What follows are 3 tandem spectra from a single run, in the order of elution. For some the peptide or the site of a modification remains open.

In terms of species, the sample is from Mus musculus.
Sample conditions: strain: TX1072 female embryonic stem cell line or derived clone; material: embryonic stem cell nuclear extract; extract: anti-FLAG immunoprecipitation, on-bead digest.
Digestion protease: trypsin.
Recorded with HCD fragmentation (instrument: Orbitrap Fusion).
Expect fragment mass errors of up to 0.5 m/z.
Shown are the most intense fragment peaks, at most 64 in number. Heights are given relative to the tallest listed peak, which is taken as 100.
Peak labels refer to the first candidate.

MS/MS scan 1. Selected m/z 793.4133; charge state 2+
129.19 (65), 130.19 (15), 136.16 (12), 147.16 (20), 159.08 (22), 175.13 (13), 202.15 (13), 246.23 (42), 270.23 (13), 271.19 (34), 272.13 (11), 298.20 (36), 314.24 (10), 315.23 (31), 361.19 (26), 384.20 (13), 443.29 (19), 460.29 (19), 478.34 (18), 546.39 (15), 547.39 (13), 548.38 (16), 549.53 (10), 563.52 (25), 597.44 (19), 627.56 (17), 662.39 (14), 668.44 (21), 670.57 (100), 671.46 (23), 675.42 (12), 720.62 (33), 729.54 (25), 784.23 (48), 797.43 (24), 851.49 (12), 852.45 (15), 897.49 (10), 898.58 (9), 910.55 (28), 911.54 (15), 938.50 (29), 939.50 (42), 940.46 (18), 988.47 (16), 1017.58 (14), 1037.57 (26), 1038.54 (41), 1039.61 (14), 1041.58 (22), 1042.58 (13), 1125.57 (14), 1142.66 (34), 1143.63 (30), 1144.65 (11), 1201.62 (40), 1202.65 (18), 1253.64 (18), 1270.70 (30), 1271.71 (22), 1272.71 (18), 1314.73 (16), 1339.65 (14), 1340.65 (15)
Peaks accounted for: no assignments
Putative peptide: unknown
Neutral mass: 1584.812 Da

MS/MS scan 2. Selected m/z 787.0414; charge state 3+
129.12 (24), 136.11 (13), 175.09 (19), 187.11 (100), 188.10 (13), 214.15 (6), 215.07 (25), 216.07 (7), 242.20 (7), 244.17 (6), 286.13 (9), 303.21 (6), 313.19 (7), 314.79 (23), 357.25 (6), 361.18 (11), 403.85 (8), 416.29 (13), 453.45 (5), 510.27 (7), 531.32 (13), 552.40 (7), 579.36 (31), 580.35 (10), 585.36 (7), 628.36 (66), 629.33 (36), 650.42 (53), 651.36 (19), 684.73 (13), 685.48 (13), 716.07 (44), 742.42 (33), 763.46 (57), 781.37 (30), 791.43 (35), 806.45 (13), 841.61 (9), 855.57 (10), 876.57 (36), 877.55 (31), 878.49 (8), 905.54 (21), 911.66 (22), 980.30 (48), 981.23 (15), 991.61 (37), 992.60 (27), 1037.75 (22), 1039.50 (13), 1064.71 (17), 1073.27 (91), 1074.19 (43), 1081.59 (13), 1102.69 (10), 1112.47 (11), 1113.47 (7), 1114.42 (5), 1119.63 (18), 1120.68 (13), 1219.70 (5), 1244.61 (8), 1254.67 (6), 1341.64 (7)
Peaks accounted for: no assignments
Putative peptide: unidentified
Neutral mass: 2358.102 Da

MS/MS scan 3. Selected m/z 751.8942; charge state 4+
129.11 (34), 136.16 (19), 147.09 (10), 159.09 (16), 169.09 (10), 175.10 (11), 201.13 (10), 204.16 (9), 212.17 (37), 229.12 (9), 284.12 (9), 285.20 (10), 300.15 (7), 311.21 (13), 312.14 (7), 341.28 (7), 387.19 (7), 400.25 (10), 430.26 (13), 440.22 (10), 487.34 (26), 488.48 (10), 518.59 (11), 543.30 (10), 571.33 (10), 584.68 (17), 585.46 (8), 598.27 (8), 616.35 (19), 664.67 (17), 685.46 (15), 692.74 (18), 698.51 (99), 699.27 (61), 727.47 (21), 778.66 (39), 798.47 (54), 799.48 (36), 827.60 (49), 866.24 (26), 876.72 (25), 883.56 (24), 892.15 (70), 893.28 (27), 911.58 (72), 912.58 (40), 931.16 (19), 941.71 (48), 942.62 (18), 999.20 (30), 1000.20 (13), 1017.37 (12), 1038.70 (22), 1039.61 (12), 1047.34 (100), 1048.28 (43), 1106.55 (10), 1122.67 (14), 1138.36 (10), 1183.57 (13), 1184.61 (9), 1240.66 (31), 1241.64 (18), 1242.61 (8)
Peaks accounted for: y1 (147.09) | y2 (204.16) | y4 (430.26) | y5 (487.34) | y6 (616.35) | y11 (1183.57) | y12 (1240.66) | y16^2 (827.60) | y17^2 (892.15) | y18^2 (941.71) | y20^2 (1047.34) | y20^3 (698.51) | b3 (285.20) | b4 (400.25) | b7 (727.47) | b8 (798.47) | b9 (911.58) | b11 (1122.67) | b22^2 (1138.36) | y1-18 (129.11) | y6-18 (598.27) | y5 M+1 (488.48) | b8 M+1 (799.48) | b9 M+1 (912.58) | y11 M+1 (1184.61) | y12 M+1 (1241.64)
Putative peptide: VKGDVDLALPNVEGDLKGPEIDIEGPEGK via the M+1 peak - strong
Elemental formula: C131H215N33O47
Theoretical neutral mass: 3002.5448 Da
Neutral mass: 3003.548 Da (M+1 peak)